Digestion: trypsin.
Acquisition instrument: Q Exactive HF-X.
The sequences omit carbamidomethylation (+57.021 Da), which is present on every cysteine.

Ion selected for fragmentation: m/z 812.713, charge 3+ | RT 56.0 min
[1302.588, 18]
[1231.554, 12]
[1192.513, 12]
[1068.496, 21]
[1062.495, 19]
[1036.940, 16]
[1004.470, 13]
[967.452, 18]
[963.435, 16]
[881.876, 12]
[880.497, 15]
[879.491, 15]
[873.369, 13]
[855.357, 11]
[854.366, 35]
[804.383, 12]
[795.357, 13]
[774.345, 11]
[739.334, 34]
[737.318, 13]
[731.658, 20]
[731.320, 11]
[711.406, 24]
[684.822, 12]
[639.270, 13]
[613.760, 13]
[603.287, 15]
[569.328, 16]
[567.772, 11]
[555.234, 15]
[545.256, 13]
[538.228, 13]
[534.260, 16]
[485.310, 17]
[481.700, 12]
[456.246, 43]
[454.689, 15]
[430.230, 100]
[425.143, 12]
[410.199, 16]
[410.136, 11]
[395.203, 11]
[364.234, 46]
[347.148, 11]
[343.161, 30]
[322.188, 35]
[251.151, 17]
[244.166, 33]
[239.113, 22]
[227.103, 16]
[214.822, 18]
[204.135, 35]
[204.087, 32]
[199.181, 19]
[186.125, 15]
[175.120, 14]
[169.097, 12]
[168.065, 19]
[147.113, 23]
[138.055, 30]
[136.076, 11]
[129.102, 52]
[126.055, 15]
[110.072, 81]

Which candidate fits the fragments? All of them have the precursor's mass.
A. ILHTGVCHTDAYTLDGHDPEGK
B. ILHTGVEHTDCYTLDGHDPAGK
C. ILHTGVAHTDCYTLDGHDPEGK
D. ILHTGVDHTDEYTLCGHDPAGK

Best fit: A

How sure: firm
Peak labels: immonium H = 110.072, y_1-H2O+ = 129.102, immonium Y = 136.076, y_1+ = 147.113, y_2-H2O+ = 186.125, a_2+ = 199.181, y_2+ = 204.135, b_3+ = 364.234, internal-HTGV = 395.203, internal-DGHD = 425.143, y_4+ = 430.230, y_5+ = 545.256, b_10++ = 567.772, b_11++ = 603.287, b_12++ = 684.822, y_7+ = 739.334, y_8+ = 854.366, y_9+ = 967.452, y_19++ = 1036.940, y_10+ = 1068.496, y_11+ = 1231.554, y_12+ = 1302.588